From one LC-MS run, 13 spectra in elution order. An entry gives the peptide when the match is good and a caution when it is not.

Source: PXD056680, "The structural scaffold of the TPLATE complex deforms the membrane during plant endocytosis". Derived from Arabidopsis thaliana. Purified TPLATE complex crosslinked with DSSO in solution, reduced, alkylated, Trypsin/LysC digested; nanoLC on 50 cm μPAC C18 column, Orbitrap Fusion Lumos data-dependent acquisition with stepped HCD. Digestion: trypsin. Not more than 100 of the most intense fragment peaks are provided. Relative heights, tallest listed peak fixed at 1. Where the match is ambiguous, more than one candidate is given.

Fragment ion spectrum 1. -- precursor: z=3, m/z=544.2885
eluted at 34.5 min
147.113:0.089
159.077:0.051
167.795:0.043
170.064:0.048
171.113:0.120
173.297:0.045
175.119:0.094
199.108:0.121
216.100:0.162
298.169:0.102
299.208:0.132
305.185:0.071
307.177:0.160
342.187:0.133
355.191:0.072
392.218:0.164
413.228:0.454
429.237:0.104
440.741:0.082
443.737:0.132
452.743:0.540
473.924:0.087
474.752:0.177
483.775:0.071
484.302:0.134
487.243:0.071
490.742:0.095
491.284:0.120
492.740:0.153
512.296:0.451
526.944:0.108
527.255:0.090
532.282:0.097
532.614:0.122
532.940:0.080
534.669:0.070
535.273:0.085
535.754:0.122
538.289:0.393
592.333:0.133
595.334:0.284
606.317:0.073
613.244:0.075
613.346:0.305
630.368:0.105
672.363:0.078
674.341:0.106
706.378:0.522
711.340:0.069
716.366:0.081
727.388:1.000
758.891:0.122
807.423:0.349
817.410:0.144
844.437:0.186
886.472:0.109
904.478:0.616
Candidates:
* (cam)-RQAVTNPTNTVSGTK, 75%
Ions assigned: [(727.388, "b6"), (904.478, "y9"), (452.743, "y9^2"), (706.378, "y7"), (413.228, "b3"), (512.296, "b4"), (538.289, "prec-18^3"), (807.423, "y8"), (613.346, "b5"), (595.334, "b5-18"), (392.218, "y4"), (216.100, "internal TN"), (307.177, "b5^2"), (484.302, "a4"), (592.333, "y6"), (342.187, "b2"), (443.737, "y9-18^2"), (199.108, "internal PT"), (171.113, "internal AV"), (491.284, "y5"), (886.472, "y9-18"), (298.169, "b5-18^2"), (147.113, "y1"), (355.191, "b6-18^2"), (305.185, "y3"), (159.077, "internal GT")]

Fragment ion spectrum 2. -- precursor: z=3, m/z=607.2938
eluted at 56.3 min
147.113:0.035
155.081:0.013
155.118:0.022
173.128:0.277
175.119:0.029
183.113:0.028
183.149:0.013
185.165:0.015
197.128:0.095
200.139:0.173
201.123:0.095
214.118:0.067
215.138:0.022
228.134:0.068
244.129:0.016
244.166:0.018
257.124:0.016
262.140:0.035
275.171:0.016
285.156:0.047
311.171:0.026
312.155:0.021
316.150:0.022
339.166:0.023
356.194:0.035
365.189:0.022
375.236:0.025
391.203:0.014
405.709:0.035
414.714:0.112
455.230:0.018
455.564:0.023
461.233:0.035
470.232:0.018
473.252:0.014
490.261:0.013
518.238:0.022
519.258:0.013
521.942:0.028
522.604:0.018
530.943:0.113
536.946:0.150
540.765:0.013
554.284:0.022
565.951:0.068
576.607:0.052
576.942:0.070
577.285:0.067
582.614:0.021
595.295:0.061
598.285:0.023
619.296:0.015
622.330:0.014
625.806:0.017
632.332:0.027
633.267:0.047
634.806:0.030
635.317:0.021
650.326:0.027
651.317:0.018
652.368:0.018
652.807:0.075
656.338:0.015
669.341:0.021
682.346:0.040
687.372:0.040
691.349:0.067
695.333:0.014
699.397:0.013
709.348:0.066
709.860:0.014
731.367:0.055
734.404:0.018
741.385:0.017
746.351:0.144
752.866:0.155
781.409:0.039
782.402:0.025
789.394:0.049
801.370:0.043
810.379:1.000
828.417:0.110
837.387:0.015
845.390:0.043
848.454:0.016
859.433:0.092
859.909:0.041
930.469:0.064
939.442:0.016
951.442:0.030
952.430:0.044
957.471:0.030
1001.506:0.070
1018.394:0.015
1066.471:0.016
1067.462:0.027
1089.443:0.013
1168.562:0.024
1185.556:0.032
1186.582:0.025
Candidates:
* TVDSLDDERPSIETSR, 99%
Ions assigned: [(810.379, "y14^2"), (173.128, "a2"), (752.866, "y13^2"), (201.123, "b2"), (652.807, "y11^2"), (709.348, "y12^2"), (595.295, "y10^2"), (801.370, "y14-18^2"), (859.909, "y15^2"), (175.119, "y1"), (183.113, "b2-18"), (316.150, "b3"), (470.232, "internal ERPS")]

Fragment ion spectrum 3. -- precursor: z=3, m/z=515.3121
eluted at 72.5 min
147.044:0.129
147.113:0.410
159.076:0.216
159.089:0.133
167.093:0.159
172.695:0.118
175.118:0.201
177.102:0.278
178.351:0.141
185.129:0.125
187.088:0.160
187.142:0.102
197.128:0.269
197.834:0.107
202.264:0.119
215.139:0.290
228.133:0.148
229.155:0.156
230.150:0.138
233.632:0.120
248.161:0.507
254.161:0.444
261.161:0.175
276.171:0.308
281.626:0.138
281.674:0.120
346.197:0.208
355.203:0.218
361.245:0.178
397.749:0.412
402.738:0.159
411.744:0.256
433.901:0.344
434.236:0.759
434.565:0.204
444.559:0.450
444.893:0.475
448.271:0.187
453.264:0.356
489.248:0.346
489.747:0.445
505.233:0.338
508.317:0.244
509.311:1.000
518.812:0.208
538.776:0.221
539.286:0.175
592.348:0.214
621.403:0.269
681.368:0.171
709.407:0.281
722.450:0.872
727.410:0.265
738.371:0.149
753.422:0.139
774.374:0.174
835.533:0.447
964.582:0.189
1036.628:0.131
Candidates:
* RPKPTELTLFLTK, 99%
Ions assigned: [(509.311, "prec-18^3"), (722.450, "y6"), (248.161, "y2"), (835.533, "y7"), (254.161, "b2"), (147.113, "y1"), (453.264, "b8-18^2"), (215.139, "internal LT"), (709.407, "b6"), (197.128, "internal LT-18"), (621.403, "y5"), (411.744, "b7^2"), (508.317, "y4"), (355.203, "b6^2"), (592.348, "b10^2"), (518.812, "b9^2"), (346.197, "b6-18^2"), (964.582, "y8"), (361.245, "y3"), (261.161, "internal LF"), (402.738, "b7-18^2"), (230.150, "y2-18"), (1036.628, "b9"), (281.674, "b5-18^2")]

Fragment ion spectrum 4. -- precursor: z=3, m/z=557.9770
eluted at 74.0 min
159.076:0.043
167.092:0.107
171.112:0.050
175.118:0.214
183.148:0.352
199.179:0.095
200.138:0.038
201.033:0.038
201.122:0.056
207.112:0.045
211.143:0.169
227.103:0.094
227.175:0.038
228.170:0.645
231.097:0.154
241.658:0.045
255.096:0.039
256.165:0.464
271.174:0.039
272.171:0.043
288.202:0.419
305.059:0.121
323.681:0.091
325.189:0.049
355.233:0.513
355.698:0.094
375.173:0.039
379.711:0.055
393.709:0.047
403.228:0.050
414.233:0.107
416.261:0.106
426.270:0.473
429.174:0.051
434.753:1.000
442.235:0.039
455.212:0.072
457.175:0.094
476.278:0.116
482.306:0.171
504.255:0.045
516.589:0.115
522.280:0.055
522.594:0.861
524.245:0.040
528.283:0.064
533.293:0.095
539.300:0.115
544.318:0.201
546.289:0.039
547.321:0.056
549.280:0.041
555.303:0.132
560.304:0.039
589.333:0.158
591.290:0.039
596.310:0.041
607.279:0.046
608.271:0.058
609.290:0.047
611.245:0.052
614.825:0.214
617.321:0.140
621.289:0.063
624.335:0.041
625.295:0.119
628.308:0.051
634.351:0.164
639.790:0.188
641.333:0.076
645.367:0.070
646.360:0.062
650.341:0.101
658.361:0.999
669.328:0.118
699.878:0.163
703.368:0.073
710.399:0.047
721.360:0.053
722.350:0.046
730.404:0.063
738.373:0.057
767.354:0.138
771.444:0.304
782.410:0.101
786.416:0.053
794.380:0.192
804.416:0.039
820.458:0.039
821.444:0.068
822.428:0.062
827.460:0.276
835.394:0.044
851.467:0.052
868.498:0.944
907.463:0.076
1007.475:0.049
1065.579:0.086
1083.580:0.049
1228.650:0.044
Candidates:
* (cam)-VVVAYGGTPINQQLR, 75%
Ions assigned: [(434.753, "y7^2"), (658.361, "y5"), (868.498, "y7"), (228.170, "a2"), (355.233, "b3"), (426.270, "b4"), (256.165, "b2"), (288.202, "y2"), (183.148, "internal PI-28"), (771.444, "y6"), (175.118, "y1"), (614.825, "y11-18^2"), (544.318, "y4"), (211.143, "internal PI"), (699.878, "y13-18^2"), (589.333, "b5"), (416.261, "y3"), (650.341, "y12-18^2"), (533.293, "y10-18^2"), (1065.579, "y10-18"), (641.333, "y5-17"), (646.360, "b6"), (786.416, "b8-18"), (851.467, "y7-17"), (171.112, "internal VA"), (325.189, "internal PIN"), (1083.580, "y10"), (1228.650, "y11-18"), (159.076, "internal GT"), (271.174, "y2-17"), (804.416, "b8")]

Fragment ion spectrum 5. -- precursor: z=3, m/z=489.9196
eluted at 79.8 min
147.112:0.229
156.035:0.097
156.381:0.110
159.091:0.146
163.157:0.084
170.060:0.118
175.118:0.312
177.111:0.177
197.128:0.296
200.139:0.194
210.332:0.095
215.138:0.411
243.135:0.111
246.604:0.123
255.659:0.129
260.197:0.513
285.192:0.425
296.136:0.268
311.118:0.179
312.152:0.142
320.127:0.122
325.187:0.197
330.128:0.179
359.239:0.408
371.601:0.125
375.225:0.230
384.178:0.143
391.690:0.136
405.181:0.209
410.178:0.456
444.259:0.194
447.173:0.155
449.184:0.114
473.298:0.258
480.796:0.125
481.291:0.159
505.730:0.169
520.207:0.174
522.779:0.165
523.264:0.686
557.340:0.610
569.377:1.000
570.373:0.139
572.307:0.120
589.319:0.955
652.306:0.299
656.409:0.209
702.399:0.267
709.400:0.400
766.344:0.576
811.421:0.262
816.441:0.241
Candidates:
* (cam)-THNLENLVDDLK, 55%
* TH(cam)NLENLVDDLK, 20%
Positional isomers that this scan does not fully resolve.
Ions assigned, taking the likeliest candidate: [(589.319, "y5"), (523.264, "b4"), (766.344, "b6"), (260.197, "y2"), (410.178, "b3"), (652.306, "b5"), (296.136, "b2"), (702.399, "y6"), (816.441, "y7"), (375.225, "y3"), (147.112, "y1"), (330.128, "internal VDD")]

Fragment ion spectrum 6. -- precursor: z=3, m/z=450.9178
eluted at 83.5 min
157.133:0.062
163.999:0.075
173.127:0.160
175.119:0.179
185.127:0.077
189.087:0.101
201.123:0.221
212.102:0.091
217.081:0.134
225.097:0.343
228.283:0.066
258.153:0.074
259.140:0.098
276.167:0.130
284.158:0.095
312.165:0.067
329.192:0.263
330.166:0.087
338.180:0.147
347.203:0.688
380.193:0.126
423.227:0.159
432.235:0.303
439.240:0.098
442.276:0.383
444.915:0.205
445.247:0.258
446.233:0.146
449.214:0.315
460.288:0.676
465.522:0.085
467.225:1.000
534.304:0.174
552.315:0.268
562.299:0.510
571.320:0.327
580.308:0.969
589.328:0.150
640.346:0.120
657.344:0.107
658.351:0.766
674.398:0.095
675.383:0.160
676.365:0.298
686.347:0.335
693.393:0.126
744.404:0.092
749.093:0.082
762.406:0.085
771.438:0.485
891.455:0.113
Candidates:
* HSLEILS(-h2o)ELATR, 90%
Ions assigned: [(467.225, "b4"), (580.308, "b5"), (658.351, "y6"), (347.203, "y3"), (460.288, "y4"), (562.299, "b5-18"), (771.438, "y7"), (442.276, "y4-18"), (225.097, "b2"), (571.320, "y5-18"), (449.214, "b4-18"), (552.315, "a5"), (329.192, "y3-18"), (445.247, "prec-18^3 M+1"), (201.123, "internal SL"), (444.915, "prec-18^3"), (175.119, "y1"), (675.383, "b6-18"), (173.127, "internal SL-28"), (589.328, "y5"), (338.180, "b3"), (446.233, "b8^2"), (276.167, "y2"), (693.393, "b6"), (640.346, "y6-18"), (891.455, "b8"), (259.140, "y2-17"), (744.404, "b7-18"), (330.166, "internal SLE"), (762.406, "b7"), (185.127, "internal LA"), (258.153, "y2-18"), (157.133, "internal LA-28")]

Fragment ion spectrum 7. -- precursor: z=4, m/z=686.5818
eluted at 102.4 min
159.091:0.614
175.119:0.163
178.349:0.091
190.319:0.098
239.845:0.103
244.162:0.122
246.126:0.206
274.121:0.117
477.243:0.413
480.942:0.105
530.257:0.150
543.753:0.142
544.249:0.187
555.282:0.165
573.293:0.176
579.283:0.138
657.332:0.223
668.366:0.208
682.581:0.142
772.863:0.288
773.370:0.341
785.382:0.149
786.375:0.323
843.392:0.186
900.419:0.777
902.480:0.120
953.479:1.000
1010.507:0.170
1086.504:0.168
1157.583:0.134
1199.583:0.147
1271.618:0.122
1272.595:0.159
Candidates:
* (cam)-RGADSLENWLC(cam)INGFPATSIHGDR, 25%
* RGAD(cam)SLENWLC(cam)INGFPATSIHGDR, 10%
Positional isomers that this scan does not fully resolve.
Ions assigned, taking the likeliest candidate: [(953.479, "y9"), (900.419, "b8"), (159.091, "imm(W)"), (477.243, "y9^2"), (773.370, "y14^2 M+1"), (786.375, "b7"), (772.863, "y14^2"), (657.332, "b6"), (246.126, "internal LC(cam)-28"), (544.249, "b5"), (1086.504, "b9"), (175.119, "y1"), (785.382, "y7"), (1199.583, "b10"), (543.753, "b9^2"), (579.283, "y11^2"), (1157.583, "y11"), (1271.618, "y12"), (274.121, "internal LC(cam)")]

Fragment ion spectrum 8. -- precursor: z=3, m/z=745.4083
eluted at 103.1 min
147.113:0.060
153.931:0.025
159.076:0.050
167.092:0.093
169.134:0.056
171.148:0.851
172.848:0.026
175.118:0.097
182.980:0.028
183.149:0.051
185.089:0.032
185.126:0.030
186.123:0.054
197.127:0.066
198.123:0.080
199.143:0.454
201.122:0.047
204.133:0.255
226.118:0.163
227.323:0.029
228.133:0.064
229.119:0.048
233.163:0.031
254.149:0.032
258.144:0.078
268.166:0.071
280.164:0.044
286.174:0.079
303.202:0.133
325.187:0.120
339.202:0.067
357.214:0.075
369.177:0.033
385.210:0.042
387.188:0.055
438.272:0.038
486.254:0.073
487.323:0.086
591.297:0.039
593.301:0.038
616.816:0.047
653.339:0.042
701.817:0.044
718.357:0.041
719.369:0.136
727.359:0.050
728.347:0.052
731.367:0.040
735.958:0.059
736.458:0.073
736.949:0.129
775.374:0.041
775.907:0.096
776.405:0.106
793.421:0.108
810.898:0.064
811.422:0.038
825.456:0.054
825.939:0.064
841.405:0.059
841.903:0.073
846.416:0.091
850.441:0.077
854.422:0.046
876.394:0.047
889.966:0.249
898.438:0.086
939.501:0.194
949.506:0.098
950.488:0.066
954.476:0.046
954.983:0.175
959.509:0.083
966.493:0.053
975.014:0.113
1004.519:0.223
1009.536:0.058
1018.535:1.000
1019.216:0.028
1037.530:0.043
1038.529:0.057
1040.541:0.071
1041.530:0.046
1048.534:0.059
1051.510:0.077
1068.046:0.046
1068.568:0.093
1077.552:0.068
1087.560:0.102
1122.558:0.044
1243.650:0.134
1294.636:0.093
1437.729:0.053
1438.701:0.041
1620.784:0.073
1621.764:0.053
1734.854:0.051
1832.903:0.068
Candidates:
* VVSAVEVLH(cam)GVQIDEDALVGK, 75%
Ions assigned: [(1018.535, "y19^2"), (171.148, "a2"), (199.143, "b2"), (204.133, "y2"), (889.966, "y16^2"), (939.501, "y17^2"), (719.369, "y13^2"), (1243.650, "y12"), (303.202, "y3"), (975.014, "y18^2"), (776.405, "y14^2 M+1"), (1087.560, "y10"), (775.907, "y14^2"), (846.416, "y8"), (487.323, "y5"), (959.509, "y9"), (286.174, "b3"), (258.144, "internal VSA"), (357.214, "b4"), (268.166, "b3-18"), (339.202, "b4-18"), (228.133, "internal VQ"), (147.113, "y1"), (1009.536, "y19-18^2"), (387.188, "internal SAVE"), (186.123, "y2-18"), (1437.729, "y13"), (966.493, "b18^2"), (159.076, "internal SA"), (229.119, "internal VE"), (201.122, "internal VE-28"), (438.272, "b5-18"), (185.126, "internal AL")]

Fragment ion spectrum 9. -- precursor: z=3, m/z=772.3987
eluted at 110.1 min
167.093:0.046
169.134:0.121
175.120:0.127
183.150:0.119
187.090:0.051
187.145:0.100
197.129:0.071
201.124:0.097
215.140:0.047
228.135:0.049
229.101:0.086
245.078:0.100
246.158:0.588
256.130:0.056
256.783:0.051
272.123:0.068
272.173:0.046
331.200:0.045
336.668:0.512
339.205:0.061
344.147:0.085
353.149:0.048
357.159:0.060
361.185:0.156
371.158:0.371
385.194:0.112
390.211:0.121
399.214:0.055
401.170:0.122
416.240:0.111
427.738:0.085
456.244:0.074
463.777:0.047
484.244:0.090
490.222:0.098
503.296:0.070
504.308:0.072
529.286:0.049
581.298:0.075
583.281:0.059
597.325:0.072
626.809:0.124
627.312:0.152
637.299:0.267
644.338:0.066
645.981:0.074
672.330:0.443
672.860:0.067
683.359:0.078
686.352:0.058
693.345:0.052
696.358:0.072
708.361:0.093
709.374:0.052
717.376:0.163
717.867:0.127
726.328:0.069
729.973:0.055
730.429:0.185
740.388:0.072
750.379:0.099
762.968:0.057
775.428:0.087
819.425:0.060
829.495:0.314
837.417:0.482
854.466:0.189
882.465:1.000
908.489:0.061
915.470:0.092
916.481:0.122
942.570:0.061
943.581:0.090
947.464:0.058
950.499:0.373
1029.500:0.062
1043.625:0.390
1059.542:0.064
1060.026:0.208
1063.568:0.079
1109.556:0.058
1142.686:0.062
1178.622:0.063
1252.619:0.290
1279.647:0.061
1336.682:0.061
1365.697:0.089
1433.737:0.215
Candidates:
* ISKSEESAFSVSLLEIYAEGR, 90%
Ions assigned: [(837.417, "y7"), (950.499, "y8"), (1252.619, "b12"), (361.185, "y3"), (627.312, "b12^2 M+1"), (175.120, "y1"), (626.809, "b12^2"), (201.124, "b2"), (708.361, "y6"), (1365.697, "b13"), (1063.568, "y9"), (683.359, "b13^2"), (583.281, "b11^2")]

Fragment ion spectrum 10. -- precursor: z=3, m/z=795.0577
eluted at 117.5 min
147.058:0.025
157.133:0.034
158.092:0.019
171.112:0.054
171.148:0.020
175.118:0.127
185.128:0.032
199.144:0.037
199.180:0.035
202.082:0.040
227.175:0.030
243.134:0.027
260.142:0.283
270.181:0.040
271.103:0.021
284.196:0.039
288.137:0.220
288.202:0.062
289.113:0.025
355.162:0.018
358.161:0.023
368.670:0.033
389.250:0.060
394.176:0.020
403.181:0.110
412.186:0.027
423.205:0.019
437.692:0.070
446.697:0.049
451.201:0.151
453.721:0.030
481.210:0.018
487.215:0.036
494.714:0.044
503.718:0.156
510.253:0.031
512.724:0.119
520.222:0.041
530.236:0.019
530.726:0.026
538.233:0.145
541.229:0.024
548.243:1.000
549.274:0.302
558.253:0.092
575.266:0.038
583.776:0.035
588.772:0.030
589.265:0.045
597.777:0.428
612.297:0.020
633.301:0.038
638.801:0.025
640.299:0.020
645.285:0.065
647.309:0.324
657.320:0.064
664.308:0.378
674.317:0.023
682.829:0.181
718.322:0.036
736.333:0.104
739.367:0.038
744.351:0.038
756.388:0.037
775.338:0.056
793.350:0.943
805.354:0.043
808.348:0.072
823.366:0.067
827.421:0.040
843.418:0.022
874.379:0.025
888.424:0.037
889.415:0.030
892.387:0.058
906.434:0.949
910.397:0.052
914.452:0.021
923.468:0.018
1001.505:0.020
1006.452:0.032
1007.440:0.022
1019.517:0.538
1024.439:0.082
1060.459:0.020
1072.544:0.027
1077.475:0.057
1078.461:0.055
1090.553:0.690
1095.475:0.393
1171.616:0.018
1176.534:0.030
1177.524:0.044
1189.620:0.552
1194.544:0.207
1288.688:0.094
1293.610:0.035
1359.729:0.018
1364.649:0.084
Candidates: unassigned

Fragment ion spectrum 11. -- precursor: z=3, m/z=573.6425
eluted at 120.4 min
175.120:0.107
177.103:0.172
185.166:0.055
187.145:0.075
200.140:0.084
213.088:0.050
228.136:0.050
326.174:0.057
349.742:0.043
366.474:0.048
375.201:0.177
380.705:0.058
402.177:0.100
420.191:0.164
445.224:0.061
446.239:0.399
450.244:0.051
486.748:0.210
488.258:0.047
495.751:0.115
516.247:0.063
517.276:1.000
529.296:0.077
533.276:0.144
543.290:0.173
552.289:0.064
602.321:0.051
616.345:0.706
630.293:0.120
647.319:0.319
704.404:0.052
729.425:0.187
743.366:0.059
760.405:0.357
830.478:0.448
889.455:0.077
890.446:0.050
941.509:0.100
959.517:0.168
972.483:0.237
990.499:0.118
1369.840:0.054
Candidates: no reliable match

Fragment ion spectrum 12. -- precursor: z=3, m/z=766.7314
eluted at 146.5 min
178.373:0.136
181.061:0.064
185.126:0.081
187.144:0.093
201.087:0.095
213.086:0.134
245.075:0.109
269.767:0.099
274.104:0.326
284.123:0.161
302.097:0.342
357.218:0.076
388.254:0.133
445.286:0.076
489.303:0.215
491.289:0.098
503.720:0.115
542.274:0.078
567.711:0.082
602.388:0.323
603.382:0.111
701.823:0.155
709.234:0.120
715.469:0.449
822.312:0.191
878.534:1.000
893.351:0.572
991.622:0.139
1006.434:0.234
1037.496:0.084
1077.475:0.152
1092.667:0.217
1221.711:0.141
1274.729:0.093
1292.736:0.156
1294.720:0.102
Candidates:
* (cam)-DEYDELALAETIYIITAAVK, 35%
* DE(cam)YDELALAETIYIITAAVK, 15%
* D(cam)EYDELALAETIYIITAAVK, 10%
* DEYDE(cam)LALAETIYIITAAVK, 5%
Positional isomers that this scan does not fully resolve.
Ions assigned, taking the likeliest candidate: [(878.534, "y8"), (893.351, "b7"), (715.469, "y7"), (302.097, "b2"), (274.104, "a2"), (602.388, "y6"), (1006.434, "b8"), (1092.667, "y10"), (489.303, "y5"), (822.312, "b6"), (1292.736, "y12"), (1077.475, "b9"), (1221.711, "y11"), (991.622, "y9"), (388.254, "y4"), (709.234, "b5"), (245.075, "internal DE"), (491.289, "internal TIYI"), (201.087, "internal AE"), (1274.729, "y12-18")]

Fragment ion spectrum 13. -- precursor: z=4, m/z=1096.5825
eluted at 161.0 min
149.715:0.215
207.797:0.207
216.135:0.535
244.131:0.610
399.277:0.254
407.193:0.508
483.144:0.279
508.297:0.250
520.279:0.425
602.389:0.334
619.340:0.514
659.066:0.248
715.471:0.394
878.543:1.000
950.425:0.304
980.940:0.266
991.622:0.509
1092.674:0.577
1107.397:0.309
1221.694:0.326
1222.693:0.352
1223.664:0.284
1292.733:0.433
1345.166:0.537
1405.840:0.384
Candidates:
* (cam)-SVYIVYTMLGDVSIFLVGKDEYDELALAETIYIITAAVK, 35%
Ions assigned: [(878.543, "y8"), (244.131, "b2"), (1092.674, "y10"), (216.135, "a2"), (619.340, "b5"), (991.622, "y9"), (407.193, "b3"), (1292.733, "y12"), (520.279, "b4"), (715.471, "y7"), (1405.840, "y13"), (1222.693, "y11 M+1"), (602.389, "y6"), (1221.694, "y11")]